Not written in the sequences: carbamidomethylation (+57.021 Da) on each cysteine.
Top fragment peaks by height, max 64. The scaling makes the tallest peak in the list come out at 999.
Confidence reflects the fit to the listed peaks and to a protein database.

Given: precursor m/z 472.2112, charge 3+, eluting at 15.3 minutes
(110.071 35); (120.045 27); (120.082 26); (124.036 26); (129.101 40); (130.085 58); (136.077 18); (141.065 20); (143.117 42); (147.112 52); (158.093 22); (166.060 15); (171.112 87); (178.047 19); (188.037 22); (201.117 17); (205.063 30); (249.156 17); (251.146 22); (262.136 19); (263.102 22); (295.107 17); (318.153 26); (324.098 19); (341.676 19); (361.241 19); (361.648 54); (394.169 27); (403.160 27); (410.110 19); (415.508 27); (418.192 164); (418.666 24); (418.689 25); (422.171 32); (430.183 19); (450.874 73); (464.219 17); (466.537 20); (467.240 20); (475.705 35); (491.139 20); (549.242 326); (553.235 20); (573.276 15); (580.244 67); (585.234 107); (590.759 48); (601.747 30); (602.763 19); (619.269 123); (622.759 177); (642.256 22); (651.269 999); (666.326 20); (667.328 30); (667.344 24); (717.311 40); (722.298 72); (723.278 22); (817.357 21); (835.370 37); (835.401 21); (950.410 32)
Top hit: LGM[Oxidation]FDLHYCDK 0.99
Modifications: oxidation on M3
Chemical formula: C62H91N15O19S2
Monoisotopic mass: 1413.6057 Da
Intensity explained: 80%
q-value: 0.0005
Measured neutral mass: 1413.612 Da
Order not shown by the fragments: none
Ion assignments:
- 147.112: y1 +K
- 262.136: y2 +D
- 422.171: y3 +C
- 585.234: y4 +Y
- 722.298: y5 +H
- 361.648: y5++
- 835.370: y6 +L
- 418.192: y6++
- 950.410: y7 +D
- 475.705: y7++
- 549.242: y8++ +F
- 622.759: y9++ +M[Oxidation]
- 415.508: y9+++
- 651.269: y10++ +G
- 171.112: b2 +LG
- 318.153: b3 +M[Oxidation]
- 580.244: b5 +FD
- 129.101: y1-H2O
- 130.085: y1-NH3
- 817.357: y6-H2O
- 590.759: y9-CH4SO++
- 619.269: y10-CH4SO++
- 642.256: y10-H2O++
- 143.117: a2
- 450.874: prec-CH4SO+++
- 466.537: prec-NH3+++
- 205.063: internal-GM[Oxidation]
- 263.102: internal-FD
- 110.071: imm H
- 120.082: imm F
- 136.077: imm Y

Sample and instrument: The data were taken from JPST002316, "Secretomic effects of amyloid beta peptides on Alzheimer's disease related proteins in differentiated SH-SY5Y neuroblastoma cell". Sampled organism(s): Homo sapiens. Conditions of this sample: strain: SH-SY5Y; material: culture medium (secretome); differentiation: retinoic acid and BDNF; dose: 100 µg/mL; medium: DMEM with 10% FBS; method: nanoLC ZenoTOF 7600 DDA. Proteolytic enzyme: trypsin. Note that fragmentation was by HCD.